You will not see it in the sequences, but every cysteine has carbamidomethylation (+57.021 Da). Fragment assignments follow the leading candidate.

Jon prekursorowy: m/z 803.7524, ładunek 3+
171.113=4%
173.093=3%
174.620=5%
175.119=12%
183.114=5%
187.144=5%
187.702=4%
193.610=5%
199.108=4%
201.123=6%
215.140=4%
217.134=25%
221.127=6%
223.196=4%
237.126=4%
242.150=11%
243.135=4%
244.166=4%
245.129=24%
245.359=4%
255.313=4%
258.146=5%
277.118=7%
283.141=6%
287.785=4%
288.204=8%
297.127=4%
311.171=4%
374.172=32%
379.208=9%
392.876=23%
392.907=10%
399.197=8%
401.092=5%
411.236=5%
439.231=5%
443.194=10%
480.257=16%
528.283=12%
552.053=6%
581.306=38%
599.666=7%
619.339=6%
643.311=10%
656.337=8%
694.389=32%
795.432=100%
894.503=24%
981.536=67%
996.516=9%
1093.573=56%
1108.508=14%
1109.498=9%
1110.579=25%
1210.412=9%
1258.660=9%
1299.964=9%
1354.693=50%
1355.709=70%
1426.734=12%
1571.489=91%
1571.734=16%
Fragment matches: 175.119 = y1 | 379.208 = y3 | 480.257 = y4 | 581.306 = y5 | 694.389 = y6 | 795.432 = y7 | 894.503 = y8 | 981.536 = y9 | 1110.579 = y10 | 1354.693 = y12 | 528.283 = b5 | 656.337 = b6 | 171.113 = int(VA) | 173.093 = int(AT) | 183.114 = int(SL-H2O) | 187.144 = int(TL-CO) | 201.123 = int(SL) | 215.140 = int(TL) | 217.134 = int(PF-CO) | 242.150 = int(LQ) | 245.129 = int(PF) | 277.118 = int(FE) | 374.172 = int(PFE)
Proposed peptides:
  AQQSLQGATVAPFESVTLTTFGR (near certain)
PTMs: none
Intensity explained: 52%
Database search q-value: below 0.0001

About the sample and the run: The biological source of the sample is Schistosoma mansoni. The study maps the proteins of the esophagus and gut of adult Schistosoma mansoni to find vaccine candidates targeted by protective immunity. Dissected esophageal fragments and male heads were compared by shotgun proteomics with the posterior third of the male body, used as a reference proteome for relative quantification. Sample details: material: esophageal fragment; time: adult, 45 days after mouse infection. Peptides were generated by digestion with trypsin.